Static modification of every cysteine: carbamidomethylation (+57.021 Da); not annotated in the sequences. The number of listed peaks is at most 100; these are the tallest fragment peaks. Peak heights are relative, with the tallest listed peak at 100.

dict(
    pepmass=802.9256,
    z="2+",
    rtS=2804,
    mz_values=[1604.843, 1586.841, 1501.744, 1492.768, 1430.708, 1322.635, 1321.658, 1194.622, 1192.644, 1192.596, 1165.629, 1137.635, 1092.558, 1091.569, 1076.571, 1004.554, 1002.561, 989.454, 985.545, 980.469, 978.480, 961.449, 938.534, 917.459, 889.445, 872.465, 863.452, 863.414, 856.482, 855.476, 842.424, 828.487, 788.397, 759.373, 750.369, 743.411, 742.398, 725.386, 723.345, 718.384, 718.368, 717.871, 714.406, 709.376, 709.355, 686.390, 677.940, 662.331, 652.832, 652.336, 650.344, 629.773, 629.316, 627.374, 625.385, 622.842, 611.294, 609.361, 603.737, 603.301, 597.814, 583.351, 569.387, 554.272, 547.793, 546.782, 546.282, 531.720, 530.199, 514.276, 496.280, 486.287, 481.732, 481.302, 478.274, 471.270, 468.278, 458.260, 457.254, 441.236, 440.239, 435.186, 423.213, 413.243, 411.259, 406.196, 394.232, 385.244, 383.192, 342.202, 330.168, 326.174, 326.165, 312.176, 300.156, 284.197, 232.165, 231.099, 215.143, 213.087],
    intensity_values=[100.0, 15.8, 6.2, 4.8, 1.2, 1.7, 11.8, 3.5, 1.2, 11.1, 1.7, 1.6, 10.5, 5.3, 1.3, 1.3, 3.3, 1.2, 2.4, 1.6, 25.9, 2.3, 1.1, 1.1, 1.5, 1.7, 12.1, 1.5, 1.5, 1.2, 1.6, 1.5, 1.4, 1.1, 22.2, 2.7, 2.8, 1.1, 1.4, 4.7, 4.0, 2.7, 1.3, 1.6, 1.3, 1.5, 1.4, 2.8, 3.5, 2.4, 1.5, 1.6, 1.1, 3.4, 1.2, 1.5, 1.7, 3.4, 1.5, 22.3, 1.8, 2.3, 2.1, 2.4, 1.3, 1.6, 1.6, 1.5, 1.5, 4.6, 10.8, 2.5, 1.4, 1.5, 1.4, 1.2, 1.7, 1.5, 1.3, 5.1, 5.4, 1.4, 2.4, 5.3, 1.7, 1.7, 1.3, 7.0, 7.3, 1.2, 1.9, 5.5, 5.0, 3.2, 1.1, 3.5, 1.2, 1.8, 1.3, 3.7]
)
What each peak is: 312.176 = y2+, 440.239 = y3+, 603.301 = y4+, 750.369 = y5+, 863.452 = y6+, 978.480 = y7+, 1091.569 = y8+, 546.282 = y8++, 1192.596 = y9+, 1321.658 = y10+, 717.871 = y11++, 284.197 = b3+, 413.243 = b4+, 627.374 = b6+, 742.398 = b7+, 855.476 = b8+, 1002.561 = b9+, 1165.629 = b10+, 1430.708 = b12+, 423.213 = y3-NH3+, 961.449 = y7-NH3+, 652.336 = y10-H2O++, 709.355 = y11-NH3++, 496.280 = b5-H2O+, 609.361 = b6-H2O+, 385.244 = a4+, 714.406 = a7+, 1604.843 = precursor+, 300.156 = int. GIE, 330.168 = int. TID, 342.202 = int. IDL, 546.782 = y8++ isotope, 652.832 = y10-H2O++ isotope, 718.368 = y11++ isotope
Plausible peptides:
  LGIETIDLFYQHR (prob. 99%)
Molecular formula: C74H113N19O21; Theoretical neutral mass: 1603.8358 Da; Mass error: +0.5 ppm; Matched intensity: 64%; Bond coverage: 11 of 12; Precursor neutral mass: 1603.837 Da; Order not shown by the fragments: L1-G2

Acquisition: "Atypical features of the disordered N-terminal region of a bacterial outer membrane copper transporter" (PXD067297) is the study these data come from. Sample from Caulobacter vibrioides NA1000. Proteins were cut into peptides with trypsin. Note that the instrument was timsTOF Pro.